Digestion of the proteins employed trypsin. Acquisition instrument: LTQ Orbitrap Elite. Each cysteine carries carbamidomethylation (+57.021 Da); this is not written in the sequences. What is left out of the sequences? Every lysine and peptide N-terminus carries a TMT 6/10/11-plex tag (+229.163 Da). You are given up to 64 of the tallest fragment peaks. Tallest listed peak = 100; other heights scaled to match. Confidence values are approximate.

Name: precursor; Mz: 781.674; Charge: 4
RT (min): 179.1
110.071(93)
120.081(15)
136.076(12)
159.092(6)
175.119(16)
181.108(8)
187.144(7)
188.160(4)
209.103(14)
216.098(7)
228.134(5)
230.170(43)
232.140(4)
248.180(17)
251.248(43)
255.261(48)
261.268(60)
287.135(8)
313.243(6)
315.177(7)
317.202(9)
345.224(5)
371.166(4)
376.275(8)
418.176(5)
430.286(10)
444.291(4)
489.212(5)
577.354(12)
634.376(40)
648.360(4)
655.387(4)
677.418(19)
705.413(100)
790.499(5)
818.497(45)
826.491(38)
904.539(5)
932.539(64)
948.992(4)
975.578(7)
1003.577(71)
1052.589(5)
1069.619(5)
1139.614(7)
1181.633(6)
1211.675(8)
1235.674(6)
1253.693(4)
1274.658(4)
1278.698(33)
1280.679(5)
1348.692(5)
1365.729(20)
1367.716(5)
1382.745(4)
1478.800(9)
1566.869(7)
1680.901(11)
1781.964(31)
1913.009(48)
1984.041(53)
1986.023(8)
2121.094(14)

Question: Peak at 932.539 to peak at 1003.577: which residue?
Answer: Gap: 71.038 | Match: alanine (A) | Residue mass: 71.037

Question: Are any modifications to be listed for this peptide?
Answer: No, none.

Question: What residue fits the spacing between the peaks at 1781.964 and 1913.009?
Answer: That is a gap of 131.045, so it matches methionine (M) (residue mass 131.040).

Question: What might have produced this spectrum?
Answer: SLFGAINAHAMTNALSPESRPWVVLGR (confidence 0.99)

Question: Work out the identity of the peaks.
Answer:
110.071,H immonium
120.081,F immonium
159.092,W immonium
175.119,y1
181.108,internal-AH-CO
209.103,internal-AH
216.098,internal-TN
228.134,internal-IN
230.170,tag ion
232.140,y2
287.135,internal-TNA
317.202,b1
345.224,y3
418.176,internal-AMTN
430.286,b2
444.291,y4
577.354,b3
634.376,b4
648.360,y11^2
677.418,a5
705.413,b5
790.499,a6
818.497,b6
826.491,y7
904.539,a7
932.539,b7
975.578,a8
1003.577,b8
1052.589,y9-NH3
1069.619,y9
1181.633,y10-NH3
1211.675,b10
1278.698,y11-NH3
1365.729,y12-NH3
1382.745,y12
1478.800,y13-NH3
1566.869,y14
1781.964,y16
1913.009,y17
1984.041,y18
2121.094,y19

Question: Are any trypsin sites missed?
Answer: No, none.